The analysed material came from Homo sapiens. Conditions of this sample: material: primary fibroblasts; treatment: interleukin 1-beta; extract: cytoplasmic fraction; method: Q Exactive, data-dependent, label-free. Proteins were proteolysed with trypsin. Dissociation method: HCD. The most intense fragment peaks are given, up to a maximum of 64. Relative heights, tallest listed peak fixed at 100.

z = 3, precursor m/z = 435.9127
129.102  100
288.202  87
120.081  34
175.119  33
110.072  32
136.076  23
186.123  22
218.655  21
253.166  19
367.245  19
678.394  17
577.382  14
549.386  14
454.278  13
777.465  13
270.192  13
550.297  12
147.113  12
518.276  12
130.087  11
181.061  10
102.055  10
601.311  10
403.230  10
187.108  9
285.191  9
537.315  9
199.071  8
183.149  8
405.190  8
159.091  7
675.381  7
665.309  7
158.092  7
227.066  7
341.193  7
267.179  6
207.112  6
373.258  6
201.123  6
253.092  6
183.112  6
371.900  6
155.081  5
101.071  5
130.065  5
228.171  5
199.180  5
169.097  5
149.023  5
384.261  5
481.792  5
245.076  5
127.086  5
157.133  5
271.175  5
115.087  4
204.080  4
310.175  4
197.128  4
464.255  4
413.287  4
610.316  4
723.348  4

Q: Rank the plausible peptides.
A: EDVGKVKFDIR
Est. probability: 0.99

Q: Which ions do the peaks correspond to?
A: 102.055 (a1), 120.081 (imm(F)), 158.092 (y1-NH3), 175.119 (y1), 227.066 (b2-H2O), 245.076 (b2), 270.192 (y2-H2O), 271.175 (y2-NH3), 285.191 (int VGK), 288.202 (y2), 384.261 (int VGKV), 403.230 (y3), 413.287 (int GKVK), 481.792 (y8++), 550.297 (y4), 610.316 (b6-H2O), 678.394 (y5), 777.465 (y6)

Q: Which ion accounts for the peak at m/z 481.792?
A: Peak at m/z 481.792, assigned y8++: the last 8 residues (GKVKFDIR), charge 2+.

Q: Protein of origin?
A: Tubulin--tyrosine ligase-like protein 12 (TTLL12, Q14166), residues 462 to 472.

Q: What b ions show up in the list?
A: b2.

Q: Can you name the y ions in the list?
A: y1, y2, y3, y4, y5, y6 and y8.